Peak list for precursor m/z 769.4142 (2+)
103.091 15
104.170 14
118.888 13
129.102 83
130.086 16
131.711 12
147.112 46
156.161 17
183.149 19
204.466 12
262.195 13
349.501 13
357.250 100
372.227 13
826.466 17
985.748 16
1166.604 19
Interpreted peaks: 147.112: y1 +K, 357.250: y3 +PL, 826.466: y8, 1166.604: y11 +PDQ, 372.227: b3 +KKD, 129.102: y1-H2O, 130.086: y1-NH3
Rank 1: KKDPDQPADSVPLK (confidence 90%)
Modifications: none
Calculated mass: 1536.8148 Da
Mass error: -0.6 ppm
Matched intensity: 67%
Bond coverage: 4 of 13
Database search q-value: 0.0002
Measured neutral mass: 1536.814 Da

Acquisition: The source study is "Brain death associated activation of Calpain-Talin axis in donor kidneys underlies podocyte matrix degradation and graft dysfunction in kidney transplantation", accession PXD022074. The specimen is from Homo sapiens. Sample conditions: run type: fraction series; material: kidney cortex biopsy, pooled; fraction: gel slice 07. Proteins were proteolysed with trypsin. Recorded on Q Exactive HF.